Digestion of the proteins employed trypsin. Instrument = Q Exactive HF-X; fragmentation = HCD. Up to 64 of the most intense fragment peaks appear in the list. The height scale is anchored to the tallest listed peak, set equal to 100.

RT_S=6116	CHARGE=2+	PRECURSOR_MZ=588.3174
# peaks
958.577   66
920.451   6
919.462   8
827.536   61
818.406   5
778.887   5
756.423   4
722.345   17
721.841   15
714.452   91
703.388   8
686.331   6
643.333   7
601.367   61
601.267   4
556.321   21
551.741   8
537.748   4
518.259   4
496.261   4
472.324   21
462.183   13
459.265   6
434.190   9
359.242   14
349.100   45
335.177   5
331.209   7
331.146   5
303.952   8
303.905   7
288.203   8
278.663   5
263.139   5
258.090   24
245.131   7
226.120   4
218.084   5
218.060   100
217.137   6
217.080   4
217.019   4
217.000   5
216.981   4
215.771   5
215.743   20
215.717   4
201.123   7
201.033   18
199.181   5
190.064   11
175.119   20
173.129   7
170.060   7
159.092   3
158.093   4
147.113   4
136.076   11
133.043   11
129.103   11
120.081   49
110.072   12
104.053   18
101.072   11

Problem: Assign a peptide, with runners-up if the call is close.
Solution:
1. GC[Carbamidomethyl]MLIELALR (confidence 99%)

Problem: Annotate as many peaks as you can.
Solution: y1 = 175.119, y2 = 288.203, y3 = 359.242, y4 = 472.324, y5 = 601.367, y6 = 714.452, y7 = 827.536, y8 = 958.577, b2 = 218.060, b3 = 349.100, b4 = 462.183, y1-NH3 = 158.093, a2 = 190.064, a4 = 434.190, int ML-CO = 217.137, int ML = 245.131, imm(M) = 104.053, imm(C(cam)) = 133.043

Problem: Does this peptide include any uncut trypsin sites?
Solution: The peptide contains none.

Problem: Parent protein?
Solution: Golgi phosphoprotein 3 (Golph3, Q9CRA5), residues 91 to 100.